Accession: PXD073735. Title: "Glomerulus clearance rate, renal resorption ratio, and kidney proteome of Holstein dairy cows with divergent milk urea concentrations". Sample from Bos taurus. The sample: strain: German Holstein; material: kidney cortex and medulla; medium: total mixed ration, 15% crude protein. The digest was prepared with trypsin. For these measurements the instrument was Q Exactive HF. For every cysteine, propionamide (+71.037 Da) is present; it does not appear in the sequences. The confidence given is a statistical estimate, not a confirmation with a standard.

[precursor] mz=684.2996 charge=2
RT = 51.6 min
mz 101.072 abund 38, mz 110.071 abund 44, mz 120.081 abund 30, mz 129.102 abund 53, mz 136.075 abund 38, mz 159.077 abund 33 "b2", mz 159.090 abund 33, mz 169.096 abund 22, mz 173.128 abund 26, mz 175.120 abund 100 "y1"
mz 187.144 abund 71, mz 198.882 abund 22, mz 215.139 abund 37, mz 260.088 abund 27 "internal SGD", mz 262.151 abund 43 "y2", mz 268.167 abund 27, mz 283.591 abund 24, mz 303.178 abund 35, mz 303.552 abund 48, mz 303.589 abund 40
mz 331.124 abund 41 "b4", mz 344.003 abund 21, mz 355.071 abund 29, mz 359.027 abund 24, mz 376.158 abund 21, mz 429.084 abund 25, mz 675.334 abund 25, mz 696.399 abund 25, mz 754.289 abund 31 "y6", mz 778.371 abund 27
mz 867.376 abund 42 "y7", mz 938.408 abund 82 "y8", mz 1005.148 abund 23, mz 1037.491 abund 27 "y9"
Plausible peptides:
  ASGDVAIDMMDSR | 99%
Modified residues: none
Mass error: -0.8 ppm
Share of listed intensity explained: 34%
Bond coverage: 7 of 12
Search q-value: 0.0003
From protein: Syntaxin-5 (STX5, Q08DB5)
Residues the ladder does not order: A1-S2, G3-D4, D8-D11